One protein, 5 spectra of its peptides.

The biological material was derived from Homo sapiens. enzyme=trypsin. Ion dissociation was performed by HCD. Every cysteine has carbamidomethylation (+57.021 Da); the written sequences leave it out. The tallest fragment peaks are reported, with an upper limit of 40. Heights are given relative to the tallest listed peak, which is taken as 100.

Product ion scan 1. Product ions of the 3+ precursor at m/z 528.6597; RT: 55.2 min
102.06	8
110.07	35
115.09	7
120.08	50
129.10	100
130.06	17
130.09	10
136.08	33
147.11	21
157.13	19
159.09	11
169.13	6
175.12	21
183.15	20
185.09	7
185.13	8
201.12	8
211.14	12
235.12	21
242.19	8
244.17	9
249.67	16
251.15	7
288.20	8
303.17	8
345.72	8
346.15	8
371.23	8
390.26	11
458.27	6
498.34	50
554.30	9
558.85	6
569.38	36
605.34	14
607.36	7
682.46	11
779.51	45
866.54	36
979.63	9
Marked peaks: 175.12: y1 +R, 288.20: y2 +I, 498.34: y4 +PI, 249.67: y4(2+), 569.38: y5 +A, 682.46: y6 +I, 779.51: y7 +P, 390.26: y7(2+), 866.54: y8 +S, 979.63: y9 +I, 558.85: y10(2+) +H, 242.19: b2 +LK, 371.23: b3 +E, 605.34: b5 +PH, 303.17: b5(2+), 157.13: internal IA-CO, 183.15: internal PI-CO, 185.09: internal SP, 185.13: internal IA, 201.12: internal IS, 211.14: internal PI, 235.12: internal PH, 251.15: internal HI, 102.06: imm E, 110.07: imm H
Call: LKEPHISPIAPIIR
Conf.: high, 99%
Runners-up: none

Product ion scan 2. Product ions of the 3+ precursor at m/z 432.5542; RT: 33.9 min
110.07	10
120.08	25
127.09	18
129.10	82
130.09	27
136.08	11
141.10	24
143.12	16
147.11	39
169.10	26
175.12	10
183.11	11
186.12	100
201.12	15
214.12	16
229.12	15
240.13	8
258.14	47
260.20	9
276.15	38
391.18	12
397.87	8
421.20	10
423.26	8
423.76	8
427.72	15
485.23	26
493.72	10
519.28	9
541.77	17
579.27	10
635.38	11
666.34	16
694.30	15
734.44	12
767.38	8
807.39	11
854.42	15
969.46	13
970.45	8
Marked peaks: 147.11: y1 +K, 276.15: y2 +E, 391.18: y3 +D, 519.28: y4 +K, 666.34: y5 +F, 767.38: y6 +T, 854.42: y7 +S, 427.72: y7(2+), 969.46: y8 +D, 485.23: y8(2+), 541.77: y9(2+) +L, 214.12: b2 +NV, 129.10: y1-H2O, 130.09: y1-NH3, 258.14: y2-H2O, 186.12: a2, 201.12: internal LD-CO, 229.12: internal LD, 120.08: imm F
Call: NVLDSTFKDEK
Conf.: high, 99%
Runners-up: none

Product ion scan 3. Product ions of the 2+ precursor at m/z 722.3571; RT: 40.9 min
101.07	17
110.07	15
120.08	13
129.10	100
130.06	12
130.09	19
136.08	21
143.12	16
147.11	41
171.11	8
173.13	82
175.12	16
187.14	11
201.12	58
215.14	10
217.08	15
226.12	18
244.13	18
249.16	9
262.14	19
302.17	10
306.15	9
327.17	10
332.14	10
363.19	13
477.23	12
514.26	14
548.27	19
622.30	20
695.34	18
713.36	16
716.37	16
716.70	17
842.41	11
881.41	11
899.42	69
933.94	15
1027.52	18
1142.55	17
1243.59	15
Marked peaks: 147.11: y1 +K, 262.14: y2 +D, 363.19: y3 +T, 477.23: y4 +N, 548.27: y5 +A, 695.34: y6 +F, 842.41: y7 +F, 899.42: y8 +G, 1027.52: y9 +K, 514.26: y9(2+), 1142.55: y10 +D, 1243.59: y11 +T, 622.30: y11(2+), 201.12: b2 +SL, 302.17: b3 +T, 129.10: y1-H2O, 130.09: y1-NH3, 244.13: y2-H2O, 881.41: y8-H2O, 173.13: a2, 713.36: precursor-H2O(2+), 187.14: internal LT-CO, 215.14: internal LT, 217.08: internal TD, 120.08: imm F
Call: SLTDKGFFANTDK
Conf.: high, 99%
Runners-up: none

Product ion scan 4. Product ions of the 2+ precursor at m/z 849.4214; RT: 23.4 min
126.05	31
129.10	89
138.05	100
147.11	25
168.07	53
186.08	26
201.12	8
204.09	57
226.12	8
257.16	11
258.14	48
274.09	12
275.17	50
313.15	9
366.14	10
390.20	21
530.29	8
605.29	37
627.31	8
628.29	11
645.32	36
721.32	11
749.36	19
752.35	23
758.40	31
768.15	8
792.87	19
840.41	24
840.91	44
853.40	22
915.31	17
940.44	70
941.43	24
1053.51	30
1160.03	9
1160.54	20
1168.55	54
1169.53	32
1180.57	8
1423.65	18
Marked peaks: 147.11: y1 +K, 275.17: y2 +Q, 390.20: y3 +D, 605.29: y5 +SQ, 752.35: y6 +F, 853.40: y7 +T, 940.44: y8 +S, 1053.51: y9 +I, 1168.55: y10 +D, 749.36: y13(2+) +SNK, 792.87: y14(2+) +S, 201.12: b2 +LS, 530.29: b5 +SNK, 645.32: b6 +D, 758.40: b7 +I, 1180.57: b11, 1423.65: b13 +QD, 129.10: y1-H2O, 257.16: y2-H2O, 258.14: y2-NH3, 627.31: b6-H2O, 628.29: b6-NH3, 840.41: precursor-H2O(2+), 840.91: precursor-NH3(2+)
Call: LSSNKDISTFSQDQK
Conf.: high, 99%
Runners-up: none

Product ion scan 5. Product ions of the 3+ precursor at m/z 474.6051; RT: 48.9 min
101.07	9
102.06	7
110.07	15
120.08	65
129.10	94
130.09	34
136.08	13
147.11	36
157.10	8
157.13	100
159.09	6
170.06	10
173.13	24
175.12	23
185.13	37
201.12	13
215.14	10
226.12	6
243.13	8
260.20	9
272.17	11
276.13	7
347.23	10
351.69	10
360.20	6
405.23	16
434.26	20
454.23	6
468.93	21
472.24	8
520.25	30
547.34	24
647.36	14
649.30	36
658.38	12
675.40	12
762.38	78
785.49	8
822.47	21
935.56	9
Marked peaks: 147.11: y1 +K, 260.20: y2 +L, 347.23: y3 +S, 434.26: y4 +S, 547.34: y5 +L, 675.40: y6 +Q, 822.47: y7 +F, 935.56: y8 +L, 647.36: y11(2+) +DDK, 129.10: y1-H2O, 130.09: y1-NH3, 658.38: y6-NH3, 226.12: b2-H2O, 468.93: precursor-NH3(3+), 472.24: internal DDKL, 101.07: imm Q, 120.08: imm F
Call: KDDKLFQLSSLK
Conf.: high, 99%
Runners-up: none

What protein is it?
Fibrous sheath-interacting protein 2 (FSIP2, Q5CZC0).